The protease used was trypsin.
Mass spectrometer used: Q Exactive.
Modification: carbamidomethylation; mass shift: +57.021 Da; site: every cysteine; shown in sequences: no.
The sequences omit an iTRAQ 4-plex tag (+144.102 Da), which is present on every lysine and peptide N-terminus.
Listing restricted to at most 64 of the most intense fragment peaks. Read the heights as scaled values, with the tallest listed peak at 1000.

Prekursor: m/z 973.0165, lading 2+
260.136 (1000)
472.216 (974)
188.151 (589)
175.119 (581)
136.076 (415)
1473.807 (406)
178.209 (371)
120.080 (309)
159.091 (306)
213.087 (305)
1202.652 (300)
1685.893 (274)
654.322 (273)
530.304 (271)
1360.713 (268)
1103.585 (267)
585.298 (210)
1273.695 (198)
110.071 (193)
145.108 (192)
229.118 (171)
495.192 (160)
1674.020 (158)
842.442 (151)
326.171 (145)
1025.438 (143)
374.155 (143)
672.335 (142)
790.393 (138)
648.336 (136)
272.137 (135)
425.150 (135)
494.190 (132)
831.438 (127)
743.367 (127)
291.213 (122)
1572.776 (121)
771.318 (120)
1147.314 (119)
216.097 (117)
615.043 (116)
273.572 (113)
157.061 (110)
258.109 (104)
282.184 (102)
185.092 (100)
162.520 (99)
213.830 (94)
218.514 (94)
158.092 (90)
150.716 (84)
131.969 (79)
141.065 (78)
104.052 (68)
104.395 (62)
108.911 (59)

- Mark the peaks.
  104.052 → imm(M)
145.108 → intact tag
158.092 → y1-NH3
175.119 → y1
185.092 → int PD-CO
213.087 → int PD
229.118 → int DL
258.109 → int EQ
260.136 → b1
272.137 → y2-NH3
326.171 → int PDL
472.216 → b3
530.304 → y4
585.298 → b4
654.322 → b5-H2O
672.335 → b5
743.367 → b6
790.393 → y6
842.442 → b7
1103.585 → y9
1202.652 → y10
1273.695 → y11
1360.713 → y12
1473.807 → y13
1685.893 → y15

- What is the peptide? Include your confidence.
  DPDLSAVSLLMEQINR - 99%

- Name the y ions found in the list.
  y1, y4, y6, y9, y10, y11, y12, y13 and y15.

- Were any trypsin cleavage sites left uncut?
  No.

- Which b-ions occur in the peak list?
  b1, b3, b4, b5, b6 and b7.

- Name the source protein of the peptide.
  Deoxyribonuclease-1-like 2 (Dnase1l2, Q9D1G0), residues 63 to 78.